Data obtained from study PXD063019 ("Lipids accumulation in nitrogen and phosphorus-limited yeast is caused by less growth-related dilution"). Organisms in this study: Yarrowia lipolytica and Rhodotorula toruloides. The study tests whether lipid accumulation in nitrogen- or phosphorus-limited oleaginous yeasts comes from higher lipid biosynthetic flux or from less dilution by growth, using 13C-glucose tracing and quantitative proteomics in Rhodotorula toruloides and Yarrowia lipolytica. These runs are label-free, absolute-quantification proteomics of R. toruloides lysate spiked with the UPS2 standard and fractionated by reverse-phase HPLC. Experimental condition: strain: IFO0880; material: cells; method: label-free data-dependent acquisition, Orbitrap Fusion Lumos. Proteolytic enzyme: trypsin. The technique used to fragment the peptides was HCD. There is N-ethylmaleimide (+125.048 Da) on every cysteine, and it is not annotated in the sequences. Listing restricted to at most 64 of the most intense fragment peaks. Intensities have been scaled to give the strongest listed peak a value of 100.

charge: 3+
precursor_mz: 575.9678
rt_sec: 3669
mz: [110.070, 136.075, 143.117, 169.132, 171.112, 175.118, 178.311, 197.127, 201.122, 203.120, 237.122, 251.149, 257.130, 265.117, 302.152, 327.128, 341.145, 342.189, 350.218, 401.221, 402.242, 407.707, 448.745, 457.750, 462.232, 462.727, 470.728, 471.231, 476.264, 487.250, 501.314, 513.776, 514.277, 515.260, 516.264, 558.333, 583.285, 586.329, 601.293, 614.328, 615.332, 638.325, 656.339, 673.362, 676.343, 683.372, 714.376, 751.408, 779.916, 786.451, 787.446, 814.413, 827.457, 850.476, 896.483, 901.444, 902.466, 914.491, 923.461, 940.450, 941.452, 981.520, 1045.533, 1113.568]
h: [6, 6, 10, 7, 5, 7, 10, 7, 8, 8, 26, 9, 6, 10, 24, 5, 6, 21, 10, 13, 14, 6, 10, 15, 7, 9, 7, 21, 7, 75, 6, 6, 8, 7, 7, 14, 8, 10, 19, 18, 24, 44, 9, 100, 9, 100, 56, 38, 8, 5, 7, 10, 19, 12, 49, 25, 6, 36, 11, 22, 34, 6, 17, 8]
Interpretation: TYLHVPNDLDGVNLR
Chance of being right: 0.99
PTMs: none
Calculated monoisotopic mass: 1724.8846 Da
Error: -1.7 ppm
Share of listed intensity explained: 24%
Bonds covered: 9 of 14
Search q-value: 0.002
Observed mass: 1724.882 Da
Order not fixed by the main ion series: T1-Y2, L3-H4, P6-D8, N13-L14
Fragment ions: 110.070 = imm. H; 136.075 = imm. Y; 175.118 = y1; 237.122 = a2; 265.117 = b2; 327.128 = int(PND); 350.218 = int(LHV); 402.242 = y3; 470.728 = b8 2+; 501.314 = y4; 515.260 = b4; 558.333 = y5; 614.328 = b5; 656.339 = y6-NH3; 673.362 = y6; 786.451 = y7; 940.450 = b8